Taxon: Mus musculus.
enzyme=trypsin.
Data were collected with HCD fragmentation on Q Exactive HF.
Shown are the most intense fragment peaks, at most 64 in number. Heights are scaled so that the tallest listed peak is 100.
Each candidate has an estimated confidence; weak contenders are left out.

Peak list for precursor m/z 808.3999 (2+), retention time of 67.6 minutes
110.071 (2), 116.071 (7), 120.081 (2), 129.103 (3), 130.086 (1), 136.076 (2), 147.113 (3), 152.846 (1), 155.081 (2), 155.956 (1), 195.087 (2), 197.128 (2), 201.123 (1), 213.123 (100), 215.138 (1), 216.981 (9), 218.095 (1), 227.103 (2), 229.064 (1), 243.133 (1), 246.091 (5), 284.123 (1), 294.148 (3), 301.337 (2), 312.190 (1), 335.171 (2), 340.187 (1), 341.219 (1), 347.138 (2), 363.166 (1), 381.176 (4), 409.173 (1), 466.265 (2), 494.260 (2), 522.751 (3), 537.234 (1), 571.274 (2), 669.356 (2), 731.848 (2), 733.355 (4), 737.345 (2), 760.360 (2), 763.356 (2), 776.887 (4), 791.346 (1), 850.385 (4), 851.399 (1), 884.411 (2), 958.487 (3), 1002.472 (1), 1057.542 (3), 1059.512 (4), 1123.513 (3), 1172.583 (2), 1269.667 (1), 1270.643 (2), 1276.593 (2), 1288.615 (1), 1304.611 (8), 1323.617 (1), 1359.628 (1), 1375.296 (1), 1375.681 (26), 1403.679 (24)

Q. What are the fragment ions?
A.
y1 +P: 116.071
y2 +P: 213.123
y3 +V: 312.190
y6 +PPY: 669.356
y11: 1269.667
b2 +NM: 246.091
b3 +T: 347.138
b6 +PYR: 763.356
b7 +S: 850.385
b9(2+) +PP: 522.751
b10(2+) +P: 571.274
b11 +Y: 1304.611
b12 +V: 1403.679
b2-17: 229.064
a2: 218.095
a12: 1375.681
internal VP: 197.128
immonium Y: 136.076

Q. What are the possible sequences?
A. NMTPYRSPPPYVPP - 99%

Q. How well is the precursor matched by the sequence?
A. m/z (calc) = 808.4005; error = -0.7 ppm.